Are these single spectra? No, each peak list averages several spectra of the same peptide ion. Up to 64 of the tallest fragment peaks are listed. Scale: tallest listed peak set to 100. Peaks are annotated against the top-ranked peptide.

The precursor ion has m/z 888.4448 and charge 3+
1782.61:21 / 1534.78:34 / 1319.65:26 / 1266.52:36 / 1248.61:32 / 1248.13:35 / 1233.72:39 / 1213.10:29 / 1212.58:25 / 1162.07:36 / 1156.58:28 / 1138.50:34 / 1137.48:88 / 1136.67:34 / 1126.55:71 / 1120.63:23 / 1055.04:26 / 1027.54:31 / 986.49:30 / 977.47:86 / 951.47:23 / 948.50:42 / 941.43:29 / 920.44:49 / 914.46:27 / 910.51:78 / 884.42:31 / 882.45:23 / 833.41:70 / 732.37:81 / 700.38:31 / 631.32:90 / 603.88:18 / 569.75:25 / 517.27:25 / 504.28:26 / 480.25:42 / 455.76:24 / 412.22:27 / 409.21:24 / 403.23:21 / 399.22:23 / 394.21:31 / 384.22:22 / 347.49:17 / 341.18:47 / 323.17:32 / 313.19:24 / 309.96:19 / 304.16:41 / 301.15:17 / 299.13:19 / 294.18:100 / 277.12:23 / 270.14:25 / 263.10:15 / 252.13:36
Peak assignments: internal PAT-H2O = 252.13 | internal PAT = 270.14 | y2 = 294.18 | internal ATAG = 301.15 | a4 = 313.19 | b4-H2O = 323.17 | b4 = 341.18 | a5 = 384.22 | b5-H2O = 394.21 | y3 = 409.21 | b5 = 412.22 | y4 = 480.25 | precursor-H2O^3 = 882.45 | y8 = 914.46 | b11-H2O = 941.43 | y9 = 1027.54 | y21^2 = 1126.55 | y10 = 1156.58 | y22^2 = 1162.07 | y23^2 = 1212.58 | y23^2 13C = 1213.10 | y24^2 = 1248.13 | y11 = 1319.65 | y13 = 1534.78
Putative peptide: APATAGSTNTSGISKYELSSFIADFK - 0.90
Explained intensity: 40%
Backbone bonds with an ion: 12 of 25
Protein: Nickel/cobalt homeostasis protein RcnB (rcnB, P64534)
Protein positions: 22-47
Protein's organism: Escherichia coli
Order not shown by the fragments: A1-P2, G6-I13, S14-K15, S19-I22, F25-K26

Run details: Species of origin: Escherichia coli. How were the ions fragmented? By HCD.